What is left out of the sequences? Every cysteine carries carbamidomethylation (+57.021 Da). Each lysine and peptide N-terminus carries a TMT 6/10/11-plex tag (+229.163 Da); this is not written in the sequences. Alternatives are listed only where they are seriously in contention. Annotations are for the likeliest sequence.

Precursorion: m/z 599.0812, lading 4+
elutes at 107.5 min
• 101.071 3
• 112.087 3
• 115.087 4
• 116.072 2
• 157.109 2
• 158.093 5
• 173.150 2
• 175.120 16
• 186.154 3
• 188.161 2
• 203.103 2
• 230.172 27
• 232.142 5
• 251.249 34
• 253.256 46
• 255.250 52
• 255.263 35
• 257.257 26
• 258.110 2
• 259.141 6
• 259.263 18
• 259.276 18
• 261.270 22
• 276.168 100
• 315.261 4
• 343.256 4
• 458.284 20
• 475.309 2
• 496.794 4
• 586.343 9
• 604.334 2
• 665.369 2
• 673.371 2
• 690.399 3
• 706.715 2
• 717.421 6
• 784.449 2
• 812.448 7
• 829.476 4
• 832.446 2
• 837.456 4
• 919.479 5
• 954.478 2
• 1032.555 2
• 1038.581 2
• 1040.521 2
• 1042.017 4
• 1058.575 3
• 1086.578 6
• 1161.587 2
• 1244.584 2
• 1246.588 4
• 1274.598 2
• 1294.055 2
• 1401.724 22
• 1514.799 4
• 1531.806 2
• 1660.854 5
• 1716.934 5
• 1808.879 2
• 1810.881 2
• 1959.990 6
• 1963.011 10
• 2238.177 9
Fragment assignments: 101.071: imm. Q, 112.087: imm. R-NH3, 157.109: y1-H2O, 158.093: y1-NH3, 175.120: y1, 230.172: intact tag, 259.141: y2-NH3, 276.168: y2, 315.261: a1, 343.256: b1, 458.284: b2, 496.794: y6++, 586.343: b3, 604.334: KMD internal, 673.371: b4, 706.715: b14+++, 717.421: DLKM internal, 812.448: b5-NH3, 829.476: b5, 1086.578: b7, 1401.724: b10, 1514.799: b11
Top hit: LDQSRQELSDLKMDTR (99%)
Mods: only the fixed ones; Formula: C94[13C]8H175N27[15N]2O34S; Explained intensity: 42%; Bond coverage: 10 of 15; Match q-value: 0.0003; Neutral mass: 2392.296 Da

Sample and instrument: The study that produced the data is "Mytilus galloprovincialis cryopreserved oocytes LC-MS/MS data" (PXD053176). Sample organism: Mytilus galloprovincialis. Recorded for this sample: material: oocytes; multiplexed conditions: seawater control, DMSO 1.5 M, ethylene glycol 1.5 M, each cryoprotectant with flash freezing or monitored slow freezing; fraction: 8. Cleaved with trypsin. The instrument in this experiment was LTQ Orbitrap Elite.